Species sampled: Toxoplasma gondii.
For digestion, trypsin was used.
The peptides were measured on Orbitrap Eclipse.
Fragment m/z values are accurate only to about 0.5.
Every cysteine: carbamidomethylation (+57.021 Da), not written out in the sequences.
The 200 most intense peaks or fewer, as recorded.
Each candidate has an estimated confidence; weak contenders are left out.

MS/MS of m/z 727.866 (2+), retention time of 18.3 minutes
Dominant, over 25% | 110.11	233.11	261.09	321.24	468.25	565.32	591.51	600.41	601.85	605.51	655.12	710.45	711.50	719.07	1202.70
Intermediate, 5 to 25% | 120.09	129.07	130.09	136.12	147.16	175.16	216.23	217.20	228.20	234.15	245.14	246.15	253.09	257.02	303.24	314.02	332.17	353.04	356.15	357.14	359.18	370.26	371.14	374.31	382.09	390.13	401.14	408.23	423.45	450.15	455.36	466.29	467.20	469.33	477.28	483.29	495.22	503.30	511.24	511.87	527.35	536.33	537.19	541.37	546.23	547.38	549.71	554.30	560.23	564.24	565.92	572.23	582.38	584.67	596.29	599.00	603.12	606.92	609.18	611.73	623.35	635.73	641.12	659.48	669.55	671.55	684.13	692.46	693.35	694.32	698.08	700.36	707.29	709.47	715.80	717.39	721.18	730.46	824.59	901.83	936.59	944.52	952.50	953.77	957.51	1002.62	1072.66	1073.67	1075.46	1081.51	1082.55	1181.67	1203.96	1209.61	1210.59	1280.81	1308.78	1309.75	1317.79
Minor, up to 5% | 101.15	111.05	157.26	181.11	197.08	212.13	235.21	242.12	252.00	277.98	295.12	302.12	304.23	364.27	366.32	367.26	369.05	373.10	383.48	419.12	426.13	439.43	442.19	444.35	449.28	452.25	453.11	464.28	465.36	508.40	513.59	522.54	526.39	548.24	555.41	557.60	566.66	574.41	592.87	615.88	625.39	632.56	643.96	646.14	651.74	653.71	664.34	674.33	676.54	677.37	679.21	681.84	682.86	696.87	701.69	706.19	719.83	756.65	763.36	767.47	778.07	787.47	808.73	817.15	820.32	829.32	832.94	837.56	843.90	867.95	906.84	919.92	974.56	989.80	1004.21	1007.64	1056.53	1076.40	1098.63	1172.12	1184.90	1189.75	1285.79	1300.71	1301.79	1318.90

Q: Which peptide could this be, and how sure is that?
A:
#1 HDEATRLEEQVK: 99%

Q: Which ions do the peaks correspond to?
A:
y1-H2O	129.07
y1	147.16
y2-H2O	228.20
y2	246.15
b2	253.09
y3	374.31
b3	382.09
y4	503.30
b5-H2O	536.33
b5	554.30
b5 iso1	555.41
y10++	601.85
b10++	605.51
b11++	655.12
y11++	659.48
b6-H2O	692.46
b6	710.45
b6 iso1	711.50
p-H2O++	719.07
b8	952.50
y8	1002.62
y9	1073.67
b9	1081.51
b9 iso1	1082.55
y10	1202.70
b10	1209.61
b10 iso1	1210.59
y11-NH3	1300.71
y11	1317.79
y11 iso1	1318.90